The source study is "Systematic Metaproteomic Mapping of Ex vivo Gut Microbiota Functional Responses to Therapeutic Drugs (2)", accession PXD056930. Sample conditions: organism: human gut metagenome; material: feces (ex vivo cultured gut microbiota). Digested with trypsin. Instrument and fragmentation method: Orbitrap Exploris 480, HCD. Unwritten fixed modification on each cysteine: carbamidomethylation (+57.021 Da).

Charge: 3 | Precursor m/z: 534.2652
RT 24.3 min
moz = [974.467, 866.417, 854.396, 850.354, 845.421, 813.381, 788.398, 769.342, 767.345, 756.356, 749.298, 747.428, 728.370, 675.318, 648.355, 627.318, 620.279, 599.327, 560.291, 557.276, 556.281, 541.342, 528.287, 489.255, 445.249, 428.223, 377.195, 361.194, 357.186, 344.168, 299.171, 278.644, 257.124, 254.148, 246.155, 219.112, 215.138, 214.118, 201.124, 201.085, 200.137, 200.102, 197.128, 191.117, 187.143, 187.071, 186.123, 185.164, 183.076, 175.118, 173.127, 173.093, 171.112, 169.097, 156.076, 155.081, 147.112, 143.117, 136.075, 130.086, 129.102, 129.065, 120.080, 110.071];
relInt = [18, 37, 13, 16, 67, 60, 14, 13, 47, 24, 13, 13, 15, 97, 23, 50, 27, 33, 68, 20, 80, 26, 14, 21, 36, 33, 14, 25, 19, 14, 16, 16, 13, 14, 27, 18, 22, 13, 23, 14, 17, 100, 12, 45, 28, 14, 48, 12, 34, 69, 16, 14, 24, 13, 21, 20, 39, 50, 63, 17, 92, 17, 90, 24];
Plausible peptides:
1. RAEAQAEGLDAQWR (prob. 0.99)
Chemical formula: C67H105N23O23
Monoisotopic mass: 1599.7754 Da
Precursor error: -1.0 ppm
Matched intensity: 37%
Bonds covered: 11 of 13
Residues the ladder does not order: R1-E3
Matched peaks:
| m/z | ion |
|---|---|
| 675.318 | y5 |
| 556.281 | b5 |
| 175.118 | y1 |
| 560.291 | y4 |
| 845.421 | y7 |
| 813.381 | b8 |
| 627.318 | b6 |
| 428.223 | b4 |
| 599.327 | a6 |
| 361.194 | y2 |
| 756.356 | b7 |
| 489.255 | y3 |
| 357.186 | b3 |
| 974.467 | y8 |
| 278.644 | b5(2+) |
| 728.370 | a7 |
| 788.398 | y6 |
| 344.168 | y2-NH3 |
| 528.287 | a5 |